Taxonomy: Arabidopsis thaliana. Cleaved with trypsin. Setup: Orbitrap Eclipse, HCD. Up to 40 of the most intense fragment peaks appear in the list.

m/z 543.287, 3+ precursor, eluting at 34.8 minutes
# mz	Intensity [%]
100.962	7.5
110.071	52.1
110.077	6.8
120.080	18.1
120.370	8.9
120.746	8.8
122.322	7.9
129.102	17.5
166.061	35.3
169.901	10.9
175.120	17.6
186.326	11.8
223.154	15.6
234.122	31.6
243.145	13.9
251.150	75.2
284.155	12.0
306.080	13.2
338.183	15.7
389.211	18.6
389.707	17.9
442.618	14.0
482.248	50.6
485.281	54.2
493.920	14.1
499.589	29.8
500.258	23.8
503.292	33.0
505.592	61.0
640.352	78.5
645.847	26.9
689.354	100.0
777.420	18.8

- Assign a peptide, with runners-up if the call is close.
  IHSVLDWHHTNLR
Estimated probability: 99%

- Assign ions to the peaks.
  * 110.071 = immonium H
* 175.120 = y1
* 223.154 = a2
* 243.145 = y4-H2O^2
* 251.150 = b2
* 338.183 = b3
* 389.211 = y6^2
* 482.248 = y7^2
* 485.281 = y4-H2O
* 503.292 = y4
* 505.592 = y12^3
* 640.352 = y5
* 645.847 = y10^2
* 689.354 = y11^2
* 777.420 = y6